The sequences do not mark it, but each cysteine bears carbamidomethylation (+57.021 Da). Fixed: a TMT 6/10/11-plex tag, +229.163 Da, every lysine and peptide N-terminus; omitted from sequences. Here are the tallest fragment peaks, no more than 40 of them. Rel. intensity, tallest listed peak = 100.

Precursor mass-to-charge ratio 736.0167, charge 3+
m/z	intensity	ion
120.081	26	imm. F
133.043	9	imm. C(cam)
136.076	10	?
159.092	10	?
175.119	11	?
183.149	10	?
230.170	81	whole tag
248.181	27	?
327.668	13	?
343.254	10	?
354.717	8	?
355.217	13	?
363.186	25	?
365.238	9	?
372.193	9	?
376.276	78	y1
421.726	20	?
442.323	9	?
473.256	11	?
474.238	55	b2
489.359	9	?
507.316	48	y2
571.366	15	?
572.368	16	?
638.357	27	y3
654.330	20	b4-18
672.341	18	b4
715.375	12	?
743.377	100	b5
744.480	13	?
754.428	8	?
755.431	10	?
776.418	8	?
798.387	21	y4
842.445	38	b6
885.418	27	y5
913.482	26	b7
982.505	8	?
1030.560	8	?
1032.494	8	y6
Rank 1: EDPTAVACTFSCMMK
Estimated probability: 0.99
Close rivals: none found
Mass error: -2.8 ppm; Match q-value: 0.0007; Stretches of unproven order: E1-D2, P3-T4, C8-T9

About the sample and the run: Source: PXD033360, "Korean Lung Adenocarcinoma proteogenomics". The origin of the sample is Homo sapiens. Conditions of this sample: material: lung tissue; clinical group: never-smoker lung adenocarcinoma without EGFR or ALK alteration; extract: tryptic peptides, high-pH reversed-phase fraction, global proteome; fraction: 22. Protease: trypsin. Instrument and fragmentation method: Q Exactive, HCD.